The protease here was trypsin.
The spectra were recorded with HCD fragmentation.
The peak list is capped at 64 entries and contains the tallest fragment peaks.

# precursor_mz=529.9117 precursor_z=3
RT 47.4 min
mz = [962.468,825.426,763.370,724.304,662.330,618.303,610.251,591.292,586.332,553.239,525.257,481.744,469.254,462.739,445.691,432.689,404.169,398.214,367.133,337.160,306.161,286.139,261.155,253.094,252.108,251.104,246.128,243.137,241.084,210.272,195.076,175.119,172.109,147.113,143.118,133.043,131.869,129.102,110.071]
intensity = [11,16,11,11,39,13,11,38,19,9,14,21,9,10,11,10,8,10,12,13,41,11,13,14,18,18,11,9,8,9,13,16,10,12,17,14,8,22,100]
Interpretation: [Carbamidomethyl]-AAHSEGNTTAGLDMR (prob. 0.60) / AAH[Carbamidomethyl]SEGNTTAGLDMR (prob. 0.10)
Precursor neutral mass: 1586.713 Da
Annotated peaks (best match):
y1	175.119
y2	306.161
y5	591.292
y6	662.330
y7	763.370
b3	337.160
b5	553.239
b6	610.251
b7	724.304
b8-H2O 2+	404.169
a2	172.109
GLD internal	286.139
imm(H)	110.071